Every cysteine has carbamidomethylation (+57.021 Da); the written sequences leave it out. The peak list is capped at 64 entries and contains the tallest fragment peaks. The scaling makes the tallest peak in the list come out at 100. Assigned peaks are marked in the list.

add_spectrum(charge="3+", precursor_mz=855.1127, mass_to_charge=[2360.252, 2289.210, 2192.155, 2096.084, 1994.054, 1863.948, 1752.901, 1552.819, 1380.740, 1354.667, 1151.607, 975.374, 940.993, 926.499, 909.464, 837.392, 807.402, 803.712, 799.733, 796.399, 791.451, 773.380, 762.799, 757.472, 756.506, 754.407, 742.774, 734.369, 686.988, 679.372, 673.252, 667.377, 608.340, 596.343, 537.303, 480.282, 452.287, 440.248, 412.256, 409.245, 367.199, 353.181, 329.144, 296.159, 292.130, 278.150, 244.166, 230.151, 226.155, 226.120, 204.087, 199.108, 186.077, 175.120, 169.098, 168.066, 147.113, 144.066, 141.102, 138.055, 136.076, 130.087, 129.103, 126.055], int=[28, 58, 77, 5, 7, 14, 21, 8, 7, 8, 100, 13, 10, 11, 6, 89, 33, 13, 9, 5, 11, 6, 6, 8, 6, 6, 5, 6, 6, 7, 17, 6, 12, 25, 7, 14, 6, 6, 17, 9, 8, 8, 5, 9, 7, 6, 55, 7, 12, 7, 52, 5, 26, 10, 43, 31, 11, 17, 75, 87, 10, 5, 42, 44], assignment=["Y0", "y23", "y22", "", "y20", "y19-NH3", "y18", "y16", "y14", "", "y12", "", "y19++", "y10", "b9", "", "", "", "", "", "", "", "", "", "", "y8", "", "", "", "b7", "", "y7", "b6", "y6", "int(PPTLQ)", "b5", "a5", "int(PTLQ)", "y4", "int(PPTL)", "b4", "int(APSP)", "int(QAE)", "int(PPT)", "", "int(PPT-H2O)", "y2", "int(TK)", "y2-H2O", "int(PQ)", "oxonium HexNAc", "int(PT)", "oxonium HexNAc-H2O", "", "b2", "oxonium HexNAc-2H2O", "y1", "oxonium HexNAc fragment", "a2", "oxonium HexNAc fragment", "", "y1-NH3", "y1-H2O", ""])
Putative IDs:
1. APPTLQAETATKPQATSAPSPAPK with O-linked sugar of composition HexNAc1 (+203.079 Da); the site is not settled 90%

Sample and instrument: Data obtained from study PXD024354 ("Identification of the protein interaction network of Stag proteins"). Source organism: Homo sapiens. Proteins were proteolysed with trypsin. Run on Q Exactive. Note that fragments of known charge are reported as if singly charged.